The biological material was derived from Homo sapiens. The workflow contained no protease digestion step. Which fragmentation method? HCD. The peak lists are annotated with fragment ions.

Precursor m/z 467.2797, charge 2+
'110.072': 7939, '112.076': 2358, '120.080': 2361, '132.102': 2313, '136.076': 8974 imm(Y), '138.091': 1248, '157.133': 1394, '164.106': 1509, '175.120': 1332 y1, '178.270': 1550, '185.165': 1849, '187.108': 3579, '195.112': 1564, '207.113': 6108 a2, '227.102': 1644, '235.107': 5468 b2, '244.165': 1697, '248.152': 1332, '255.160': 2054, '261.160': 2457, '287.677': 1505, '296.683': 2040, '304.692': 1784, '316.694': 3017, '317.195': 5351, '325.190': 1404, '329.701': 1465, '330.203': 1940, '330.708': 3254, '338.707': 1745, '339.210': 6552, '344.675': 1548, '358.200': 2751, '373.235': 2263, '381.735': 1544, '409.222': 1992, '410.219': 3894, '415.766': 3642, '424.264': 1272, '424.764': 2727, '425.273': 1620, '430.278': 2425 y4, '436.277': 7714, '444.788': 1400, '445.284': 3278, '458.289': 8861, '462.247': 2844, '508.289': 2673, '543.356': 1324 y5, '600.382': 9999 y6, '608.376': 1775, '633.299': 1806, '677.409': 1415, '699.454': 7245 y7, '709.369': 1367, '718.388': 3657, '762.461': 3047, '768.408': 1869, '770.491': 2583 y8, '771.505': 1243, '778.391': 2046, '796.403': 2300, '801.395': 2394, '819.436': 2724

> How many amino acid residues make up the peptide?
9 amino acid residues.

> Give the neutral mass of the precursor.
932.545 Da. Working: subtract the proton mass 1.00728 from the m/z, then multiply by 2.

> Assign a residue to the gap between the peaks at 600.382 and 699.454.
Gap of 99.072 observed, consistent with residue mass 99.068 for valine (V).

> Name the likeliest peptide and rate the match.
YAVGLAALR
How sure: very strong

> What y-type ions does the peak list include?
y1, y4, y5, y6, y7 and y8.

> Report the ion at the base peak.
Ion: y6. m/z: 600.382. Corresponds to the last 6 residues (GLAALR), charge 1+.

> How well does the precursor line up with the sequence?
+0.5 ppm, based on a calculated m/z of 467.2795.